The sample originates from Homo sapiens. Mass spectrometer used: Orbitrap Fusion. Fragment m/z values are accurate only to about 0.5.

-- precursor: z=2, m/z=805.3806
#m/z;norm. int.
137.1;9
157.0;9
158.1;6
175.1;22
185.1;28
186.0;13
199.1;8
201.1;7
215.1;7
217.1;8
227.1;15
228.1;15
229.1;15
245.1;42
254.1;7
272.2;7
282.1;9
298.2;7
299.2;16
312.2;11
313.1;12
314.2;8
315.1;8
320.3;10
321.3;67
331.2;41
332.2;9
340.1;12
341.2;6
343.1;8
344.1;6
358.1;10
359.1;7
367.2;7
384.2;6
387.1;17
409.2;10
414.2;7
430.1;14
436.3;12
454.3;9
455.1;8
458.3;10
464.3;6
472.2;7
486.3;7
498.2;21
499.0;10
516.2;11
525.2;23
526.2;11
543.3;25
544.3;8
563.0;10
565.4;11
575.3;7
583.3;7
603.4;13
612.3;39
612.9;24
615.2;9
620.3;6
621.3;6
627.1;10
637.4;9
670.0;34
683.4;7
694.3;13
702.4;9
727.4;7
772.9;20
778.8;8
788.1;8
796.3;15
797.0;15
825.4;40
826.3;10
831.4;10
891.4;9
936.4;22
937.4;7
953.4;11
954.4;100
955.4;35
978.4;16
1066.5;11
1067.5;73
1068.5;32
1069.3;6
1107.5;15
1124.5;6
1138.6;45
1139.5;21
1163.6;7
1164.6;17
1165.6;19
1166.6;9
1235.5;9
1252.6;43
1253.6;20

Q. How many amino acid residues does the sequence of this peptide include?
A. Number of residues: 13.

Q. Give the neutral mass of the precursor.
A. 1608.747 Da, from (m/z − 1.00728) × 2.

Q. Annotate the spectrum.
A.
y1 +R(+10.01): 185.1
y2 +K(+8.01): 321.3
y3 +D: 436.3
y4 +E: 565.4
y5 +E: 694.3
y6 +M: 825.4
y7 +E: 954.4
y8 +I: 1067.5
y9 +A: 1138.6
y10 +N: 1252.6
y10(2+): 627.1
y11(2+) +I: 683.4
b2 +ED: 245.1
b3 +I: 358.1
b4 +N: 472.2
b5 +A: 543.3
y7-H2O: 936.4
y10-NH3: 1235.5
b2-H2O: 227.1
b3-H2O: 340.1
b4-H2O: 454.3
b5-H2O: 525.2
a2: 217.1
parent-H2O(2+): 796.3
b5+i: 544.3
y6+i: 826.3
y7+i: 955.4
y8+i: 1068.5
y9+i: 1139.5
y10+i: 1253.6

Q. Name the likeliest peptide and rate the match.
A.
1. EDINAIEMEEDK(+8.01)R(+10.01)	0.99

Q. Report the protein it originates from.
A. RNA-binding protein 25 (RBM25, P49756), residues 262 to 274.

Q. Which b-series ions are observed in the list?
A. b2, b3, b4 and b5.

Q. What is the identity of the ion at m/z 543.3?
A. The ion b5 gives the peak at m/z 543.3; it corresponds to the first 5 residues (EDINA), charge 1+.

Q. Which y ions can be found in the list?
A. y1, y2, y3, y4, y5, y6, y7, y8, y9, y10 and y11.